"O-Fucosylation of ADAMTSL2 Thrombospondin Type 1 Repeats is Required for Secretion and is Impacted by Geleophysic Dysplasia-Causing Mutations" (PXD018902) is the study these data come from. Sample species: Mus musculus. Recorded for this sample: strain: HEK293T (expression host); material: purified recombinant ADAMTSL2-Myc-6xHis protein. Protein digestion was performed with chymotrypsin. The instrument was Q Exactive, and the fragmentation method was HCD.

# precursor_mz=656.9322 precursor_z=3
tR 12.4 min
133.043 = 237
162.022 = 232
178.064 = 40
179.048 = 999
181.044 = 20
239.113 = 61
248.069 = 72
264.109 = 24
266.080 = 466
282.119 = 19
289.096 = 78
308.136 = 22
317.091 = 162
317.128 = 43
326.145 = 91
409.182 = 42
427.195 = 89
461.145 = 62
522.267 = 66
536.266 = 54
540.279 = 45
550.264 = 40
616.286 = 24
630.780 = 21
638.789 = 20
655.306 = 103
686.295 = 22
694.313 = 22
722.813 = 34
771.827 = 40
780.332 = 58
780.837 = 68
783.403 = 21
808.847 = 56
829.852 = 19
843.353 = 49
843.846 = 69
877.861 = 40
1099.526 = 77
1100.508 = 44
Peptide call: STHTLDKC[+57.0215]GVC[+57.0215]QGDGSSC[+57.0215]
Confidence: confident
Other contenders: none
Precursor error: -1.2 ppm; Explained intensity: 80%; Cleavages seen: 12 of 17; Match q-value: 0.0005; Source protein: ADAMTS-like protein 2 (Adamtsl2, Q7TSK7); Observed mass: 1967.775 Da; Order not shown by the fragments: S1-H3, C8-V10, C11-Q12
Peak labels:
| m/z | ion |
|---|---|
| 133.04 | imm(C(cam)) |
| 179.05 | y1 |
| 239.11 | internal TH |
| 248.07 | y2-H2O |
| 266.08 | y2 |
| 289.10 | internal C[+57.0215]Q |
| 308.14 | b3-H2O |
| 317.13 | internal C[+57.0215]GV |
| 326.15 | b3 |
| 409.18 | b4-H2O |
| 427.20 | b4 |
| 461.15 | internal C[+57.0215]QGD |
| 522.27 | b5-H2O |
| 540.28 | b5 |
| 550.26 | b10(2+) |
| 655.31 | b6 |
| 694.31 | b12(2+) |
| 722.81 | b13(2+) |
| 771.83 | b14-NH3(2+) |
| 780.33 | b14(2+) |
| 780.84 | b14(2+) 13C |
| 783.40 | b7 |
| 808.85 | b15(2+) |
| 843.35 | b16-H2O(2+) |
| 843.85 | b16-NH3(2+) |
| 1099.53 | b10 |